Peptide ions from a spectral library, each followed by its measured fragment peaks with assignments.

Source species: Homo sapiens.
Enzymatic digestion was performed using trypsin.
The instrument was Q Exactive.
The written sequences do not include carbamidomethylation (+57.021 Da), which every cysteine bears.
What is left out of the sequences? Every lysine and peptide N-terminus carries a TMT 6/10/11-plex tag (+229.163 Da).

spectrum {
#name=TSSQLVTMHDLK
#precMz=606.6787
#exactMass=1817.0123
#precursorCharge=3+
m/z	intensité	attribution
120.081	100.0
230.170	56.3	cleaved tag
633.340	52.1	b4
110.071	40.8	imm(H)
746.425	40.2	b5
936.568	35.0
1094.637	32.8
1307.748	29.1
1212.711	27.7
376.276	26.5	y1
604.387	25.9	y3
489.360	25.2	y2
724.488	18.6
178.246	18.5
741.446	18.1	y4
1076.627	17.2
1007.603	15.5
248.181	14.4
1066.642	13.3
1193.708	11.5
1165.711	10.8
253.093	10.1
946.540	10.0	b7
343.254	9.8
845.494	9.5	b6
762.924	8.9
587.428	8.6
1054.586	8.4	y7-H2O
505.282	8.4	b3
928.534	7.7	b7-H2O
176.160	7.6
102.055	7.2
522.309	6.6
870.458	6.6
487.272	6.5	y6²⁺
418.250	6.3	b2
104.053	5.4	imm(M)
640.882	5.4
714.416	5.4
674.376	5.3
973.535	5.3	y6
348.750	5.3
718.432	5.0	a5
615.329	4.9	b4-H2O
1150.621	4.7
728.415	4.5	b5-H2O
312.859	4.5
103.054	4.3
739.418	4.3
217.082	4.2
559.435	4.0
201.123	3.8
199.071	3.8
315.259	3.7
545.331	3.6
188.160	3.6
779.440	3.3
983.545	3.3
696.493	3.2
331.217	3.1	b1
181.108	3.0
902.518	2.9
668.384	2.9
336.540	2.9
}
Match confidence: 99%

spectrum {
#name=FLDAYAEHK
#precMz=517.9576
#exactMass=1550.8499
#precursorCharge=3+
m/z	intensité	attribution
136.076	100.0	imm(Y)
605.352	62.4	b3
376.276	55.2	y1
110.071	52.6	imm(H)
676.386	51.3	b4
230.170	47.5	cleaved tag
513.329	33.1	y2
257.171	28.4	y2²⁺
839.448	26.9	b5
377.237	10.0	b1
312.688	9.6	y3-H2O²⁺
884.612	7.1
102.045	7.1
811.443	6.8
247.875	6.1
624.364	5.9	y3-H2O
910.489	5.8	b6
156.062	5.8
248.164	5.8
249.097	5.4
169.160	5.3
134.635	5.1
223.520	4.8
}
Match confidence: 99%

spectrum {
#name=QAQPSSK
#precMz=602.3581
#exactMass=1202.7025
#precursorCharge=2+
m/z	intensité	attribution
647.392	100.0	y4
230.170	94.6	cleaved tag
358.229	59.9	b1
557.325	48.0	b3
429.266	45.8	b2
330.234	28.6	a1
376.275	21.4	y1
1048.594	21.4
529.329	21.0	a3
846.484	16.9	y6
463.308	15.8	y2
1045.583	15.0
550.339	14.2	y3
446.292	12.5
758.425	12.2	y5-NH3
401.271	11.7	a2
593.845	9.1	precursor-NH3²⁺
974.547	8.3
176.160	8.1
247.197	6.9
173.150	6.8
775.451	6.4	y5
188.159	6.4
186.153	6.4
629.380	6.3	y4-H2O
757.441	6.1	y5-H2O
1031.565	5.6
490.266	5.2
492.275	4.9
741.407	4.7	b5
110.071	4.4
473.328	4.4
957.519	3.9
200.103	3.5	int. AQ
593.355	3.3	precursor-H2O²⁺
1028.564	3.2
713.414	3.0	a5
512.306	2.6
175.156	2.5
491.302	2.5
489.267	2.4
709.417	2.4
229.167	2.3
154.107	2.2
654.379	2.1	b4
305.184	2.1
828.445	2.0	b6
360.162	2.0
811.434	1.9
418.231	1.8
1016.574	1.8
156.123	1.8
970.681	1.8
384.011	1.7
101.071	1.7	imm(Q)
545.956	1.6
692.711	1.5
243.477	1.5
310.257	1.5
353.781	1.5
170.774	1.4
211.092	1.3
260.334	1.3
221.160	1.3
}
Match confidence: 99%

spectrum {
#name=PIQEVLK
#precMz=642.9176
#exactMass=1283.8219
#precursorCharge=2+
m/z	intensité	attribution
230.170	100.0	cleaved tag
110.071	48.9
376.275	47.3	y1
697.407	35.8	b4
1129.712	29.0
1127.700	27.5
475.344	26.2
588.428	25.3	y3
489.359	21.7	y2
120.081	20.9
796.476	20.7	b5
568.365	18.7	b3
317.202	18.2
412.312	17.3	a2
440.307	16.5	b2
845.529	14.9	y5
717.470	13.5	y4
1055.665	11.6
669.413	11.2	a4
835.421	10.8
909.559	10.1	b6
869.423	9.9
577.318	9.5
188.160	8.5
416.261	8.0
173.150	7.4
1126.702	7.4
186.153	7.2
176.160	6.8
444.265	6.7
101.071	6.4	imm(Q)
1199.567	6.3
958.611	6.1	y6
705.376	6.1
253.093	6.0
178.248	6.0
828.502	5.8	y5-NH3
289.207	5.8
768.481	5.5	a5
549.323	5.4
136.076	5.4
175.119	5.4
258.108	5.0
223.155	5.0
841.418	4.8
540.370	4.7	a3
834.418	4.4
225.098	4.1
607.328	4.0
1112.685	4.0
927.571	4.0
468.244	3.7
807.426	3.7
102.055	3.6	imm(E)
233.128	3.4
386.260	3.3
251.151	3.2
1127.557	3.0
1129.569	2.9
389.181	2.9
132.142	2.9
725.486	2.7
827.518	2.7	y5-H2O
1198.566	2.6
}
Match confidence: 90%

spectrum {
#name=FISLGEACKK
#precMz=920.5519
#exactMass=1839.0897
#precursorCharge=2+
m/z	intensité	attribution
230.170	100.0	cleaved tag
377.238	53.8	b1
1681.977	43.7
490.322	25.0	b2
1350.780	24.8	y8
1150.667	22.7	y6
577.354	21.9	b3
1463.865	20.4	y9
349.244	20.4	a1
964.601	14.7	y4
376.277	13.8	y1
176.160	13.2
876.504	13.0	b6
462.328	11.1	a2
188.160	10.3
1263.756	9.2	y7
893.562	9.0	y3
1610.937	8.5
1822.086	8.0
690.436	7.6	b4
733.534	7.4	y2
1482.843	6.9
1664.959	6.6
158.137	6.4
747.457	6.2	b5
559.345	5.5	b3-H2O
947.536	5.3	b7
1093.646	5.1	y5
672.429	4.8	b4-H2O
662.444	4.2	a4
675.890	4.1	y8²⁺
549.361	3.7	a3
1306.729	3.4
482.803	3.3
132.141	3.2
1107.590	3.1
848.508	3.1	a6
806.479	3.1
1525.869	2.9
575.833	2.8	y6²⁺
992.548	2.7
1523.868	2.5
100.103	2.5
101.100	2.5
735.436	2.4
1436.830	2.4
248.179	2.3
975.506	2.3
1124.601	2.3
175.143	2.2
1192.659	2.2
229.167	2.2
473.326	2.1
1663.964	2.1
1452.818	1.3
173.137	1.3
110.063	1.3
186.143	1.2
230.195	1.2
632.379	1.2	y7²⁺
1105.621	1.1
547.331	1.0	y5²⁺
557.383	1.0
}
Match confidence: 99%